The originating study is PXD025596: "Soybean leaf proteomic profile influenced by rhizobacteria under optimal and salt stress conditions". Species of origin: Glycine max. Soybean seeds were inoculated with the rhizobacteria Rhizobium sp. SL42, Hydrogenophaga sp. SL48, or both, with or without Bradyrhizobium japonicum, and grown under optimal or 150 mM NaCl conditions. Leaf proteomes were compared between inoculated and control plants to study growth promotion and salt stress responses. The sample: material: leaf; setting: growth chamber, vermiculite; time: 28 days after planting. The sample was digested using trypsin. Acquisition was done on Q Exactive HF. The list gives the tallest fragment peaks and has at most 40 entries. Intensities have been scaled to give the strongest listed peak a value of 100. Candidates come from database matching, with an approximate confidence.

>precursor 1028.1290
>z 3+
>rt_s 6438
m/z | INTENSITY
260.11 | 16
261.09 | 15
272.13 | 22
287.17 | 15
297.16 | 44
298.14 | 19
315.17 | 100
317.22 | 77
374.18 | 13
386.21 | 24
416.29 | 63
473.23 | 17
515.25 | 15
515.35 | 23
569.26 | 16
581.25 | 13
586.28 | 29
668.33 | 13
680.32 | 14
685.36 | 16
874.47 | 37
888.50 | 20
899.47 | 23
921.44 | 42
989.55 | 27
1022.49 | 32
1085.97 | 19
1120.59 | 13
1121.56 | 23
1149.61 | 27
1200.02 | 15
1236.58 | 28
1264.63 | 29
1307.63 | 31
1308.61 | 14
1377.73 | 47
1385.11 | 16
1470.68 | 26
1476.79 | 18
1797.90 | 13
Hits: {"NSLAEAVVEGAGDHC(+57.02)C(+57.02)EYMTGGC(+57.02)VVVLGK": 0.90}
Chemical formula: C127H204N36O45S4; Matched intensity: 50%; Backbone bonds with an ion: 11 of 28; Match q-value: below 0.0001; Observed mass: 3081.365 Da
Ion assignments: internal-AEA 272.13; a3 287.17; b3-H2O 297.16; b3-NH3 298.14; b3 315.17; y3 317.22; b4 386.21; y4 416.29; b5 515.25; y5 515.35; b6-NH3 569.26; b6 586.28; b7-NH3 668.33; b7 685.36; y9 888.50; y10 989.55; y11 1120.59
Likely interfering peptide: VC(+57.02)PSHVLDFQPGEAFVVR (2+), giving b2 260.11; b5 581.25; b6 680.32; y8 874.47; y10 1149.61; y11 1264.63; y12 1377.73; y13 1476.79